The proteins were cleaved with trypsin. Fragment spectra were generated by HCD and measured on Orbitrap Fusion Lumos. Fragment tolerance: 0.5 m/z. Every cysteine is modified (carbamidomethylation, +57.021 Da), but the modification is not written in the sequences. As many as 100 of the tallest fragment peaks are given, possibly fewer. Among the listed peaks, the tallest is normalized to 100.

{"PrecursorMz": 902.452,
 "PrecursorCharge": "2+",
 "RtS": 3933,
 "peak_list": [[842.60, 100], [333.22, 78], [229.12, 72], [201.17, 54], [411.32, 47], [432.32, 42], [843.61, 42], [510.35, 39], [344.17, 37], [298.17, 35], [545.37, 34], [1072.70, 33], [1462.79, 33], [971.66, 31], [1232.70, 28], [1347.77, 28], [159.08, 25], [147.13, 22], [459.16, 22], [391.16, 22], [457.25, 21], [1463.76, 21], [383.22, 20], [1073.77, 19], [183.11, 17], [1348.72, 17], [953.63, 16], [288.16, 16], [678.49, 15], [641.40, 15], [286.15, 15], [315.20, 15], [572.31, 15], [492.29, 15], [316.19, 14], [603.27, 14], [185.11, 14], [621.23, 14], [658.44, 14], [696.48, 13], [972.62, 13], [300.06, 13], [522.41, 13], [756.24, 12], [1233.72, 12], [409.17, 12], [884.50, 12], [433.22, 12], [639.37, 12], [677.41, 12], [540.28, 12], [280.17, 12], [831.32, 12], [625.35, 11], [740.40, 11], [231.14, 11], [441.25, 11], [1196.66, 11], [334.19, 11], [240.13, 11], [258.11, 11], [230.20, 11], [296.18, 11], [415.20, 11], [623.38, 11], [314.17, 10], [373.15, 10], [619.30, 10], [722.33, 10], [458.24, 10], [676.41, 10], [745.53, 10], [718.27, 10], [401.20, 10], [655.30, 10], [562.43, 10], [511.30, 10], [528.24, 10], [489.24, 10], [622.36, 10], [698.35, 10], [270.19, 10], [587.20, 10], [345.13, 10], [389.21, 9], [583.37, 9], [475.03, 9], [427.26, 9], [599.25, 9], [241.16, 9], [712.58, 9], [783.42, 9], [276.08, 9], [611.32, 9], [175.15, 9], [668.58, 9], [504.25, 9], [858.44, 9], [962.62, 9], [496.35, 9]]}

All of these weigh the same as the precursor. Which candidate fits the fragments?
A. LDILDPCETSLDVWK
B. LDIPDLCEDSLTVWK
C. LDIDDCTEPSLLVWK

LDIDDCTEPSLLVWK (C). b and y ions matched: 6 for A, 7 for B and 16 for C.

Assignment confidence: confident, 99%
Assignments: 147.13: y1, 159.08: Imm-W, 201.17: a2, 229.12: b2, 314.17: a3, 315.20: y2-H2O, 333.22: y2, 432.32: y3, 433.22: y3 13C, 457.25: b4, 545.37: y4, 572.31: b5, 658.44: y5, 745.53: y6, 842.60: y7, 843.61: y7 13C, 953.63: y8-H2O, 971.66: y8, 972.62: y8 13C, 1072.70: y9, 1073.77: y9 13C, 1232.70: y10, 1233.72: y10 13C, 1347.77: y11, 1348.72: y11 13C, 1462.79: y12, 1463.76: y12 13C